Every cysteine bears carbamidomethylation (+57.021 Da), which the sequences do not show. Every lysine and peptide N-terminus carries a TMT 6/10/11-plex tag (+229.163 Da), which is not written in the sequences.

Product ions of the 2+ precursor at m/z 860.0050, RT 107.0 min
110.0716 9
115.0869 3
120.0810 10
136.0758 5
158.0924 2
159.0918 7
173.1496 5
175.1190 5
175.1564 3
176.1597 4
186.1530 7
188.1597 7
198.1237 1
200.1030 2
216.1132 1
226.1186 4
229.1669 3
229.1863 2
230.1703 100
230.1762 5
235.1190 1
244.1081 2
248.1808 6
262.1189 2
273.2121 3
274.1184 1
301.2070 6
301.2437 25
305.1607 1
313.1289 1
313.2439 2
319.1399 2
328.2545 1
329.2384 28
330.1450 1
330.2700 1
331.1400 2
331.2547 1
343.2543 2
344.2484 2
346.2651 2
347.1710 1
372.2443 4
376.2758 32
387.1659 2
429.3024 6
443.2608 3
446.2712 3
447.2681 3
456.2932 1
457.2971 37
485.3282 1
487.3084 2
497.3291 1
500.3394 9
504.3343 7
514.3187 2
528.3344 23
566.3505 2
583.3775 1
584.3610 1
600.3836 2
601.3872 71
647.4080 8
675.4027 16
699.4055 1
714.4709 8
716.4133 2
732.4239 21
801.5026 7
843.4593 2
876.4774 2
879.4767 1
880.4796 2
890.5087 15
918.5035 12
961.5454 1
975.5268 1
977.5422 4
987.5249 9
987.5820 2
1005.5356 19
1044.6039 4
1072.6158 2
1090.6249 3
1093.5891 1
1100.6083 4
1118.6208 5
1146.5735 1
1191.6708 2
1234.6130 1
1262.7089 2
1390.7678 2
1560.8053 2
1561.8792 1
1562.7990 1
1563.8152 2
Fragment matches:
230.1703 → whole tag
601.3872 → y3
457.2971 → b2
376.2758 → y1
329.2384 → b1
301.2437 → a1
528.3344 → b3
732.4239 → b5
1005.5356 → b7
675.4027 → b4
890.5087 → a6
918.5035 → b6
120.0810 → immonium F
500.3394 → a3
987.5249 → b7-18
714.4709 → y4
647.4080 → a4
159.0918 → immonium W
801.5026 → y5
504.3343 → y2
429.3024 → a2
1118.6208 → b8
226.1186 → PQ internal
977.5422 → a7
1100.6083 → b8-18
1044.6039 → y7
1090.6249 → a8
1191.6708 → y8
200.1030 → QA internal
987.5820 → y6
487.3084 → y2-17
1262.7089 → y9
244.1081 → GW internal
331.1400 → GWS internal
1390.7678 → y10
347.1710 → QAF internal
216.1132 → GW-28 internal
583.3775 → y3-18
198.1237 → PQ-28 internal
274.1184 → WS internal
313.1289 → GWS-18 internal
584.3610 → y3-17
Proposed peptides: {"VQAFGWSLPQK": 0.99}
Elemental formula: C76[13C]8H129N17[15N]2O19
Monoisotopic mass: 1717.9921 Da
Precursor error: +1.9 ppm
Organism: Homo sapiens

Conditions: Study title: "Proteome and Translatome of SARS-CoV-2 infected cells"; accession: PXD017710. The sample is from Homo sapiens. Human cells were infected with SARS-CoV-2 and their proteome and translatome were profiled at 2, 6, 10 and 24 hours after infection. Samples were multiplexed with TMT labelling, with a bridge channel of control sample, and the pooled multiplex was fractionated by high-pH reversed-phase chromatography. Conditions of this sample: run type: fraction series; material: cells; fraction: 8. Digest: trypsin. Fragmentation by HCD; spectra measured on Q Exactive HF.